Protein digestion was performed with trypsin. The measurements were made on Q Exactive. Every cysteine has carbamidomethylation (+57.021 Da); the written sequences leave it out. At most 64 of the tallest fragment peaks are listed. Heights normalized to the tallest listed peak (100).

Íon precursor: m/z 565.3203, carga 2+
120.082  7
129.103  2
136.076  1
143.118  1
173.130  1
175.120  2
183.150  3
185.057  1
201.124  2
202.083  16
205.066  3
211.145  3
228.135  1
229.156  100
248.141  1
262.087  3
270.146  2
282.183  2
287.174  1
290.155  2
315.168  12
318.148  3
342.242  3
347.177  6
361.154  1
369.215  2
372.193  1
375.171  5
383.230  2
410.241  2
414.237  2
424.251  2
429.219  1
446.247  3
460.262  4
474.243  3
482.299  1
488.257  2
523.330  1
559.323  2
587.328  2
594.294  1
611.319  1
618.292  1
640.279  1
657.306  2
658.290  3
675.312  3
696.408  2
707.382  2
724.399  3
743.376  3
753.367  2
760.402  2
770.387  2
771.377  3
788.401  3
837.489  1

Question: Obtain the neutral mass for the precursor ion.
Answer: 1128.626 Da, which is the difference m/z − 1.00728 multiplied by 2.

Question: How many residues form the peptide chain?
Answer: The peptide is 11 residues long.

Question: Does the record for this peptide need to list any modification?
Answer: Yep: oxidation on M6.

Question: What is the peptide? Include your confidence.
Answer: {"SNLVGM(+15.99)GIIPL": "99%"}

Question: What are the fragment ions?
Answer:
229.156 y2
342.242 y3
202.083 b2
315.168 b3
414.237 b4
618.292 b6
675.312 b7
788.401 b8
211.145 y2-H2O
185.057 b2-NH3
611.319 b7-CH4SO
657.306 b7-H2O
658.290 b7-NH3
724.399 b8-CH4SO
770.387 b8-H2O
771.377 b8-NH3
837.489 b9-CH4SO
287.174 a3
760.402 a8
205.066 internal GM(+15.99)
228.135 internal NL
262.087 internal GM(+15.99)G
318.148 internal M(+15.99)GI
361.154 internal VGM(+15.99)G
375.171 internal GM(+15.99)GI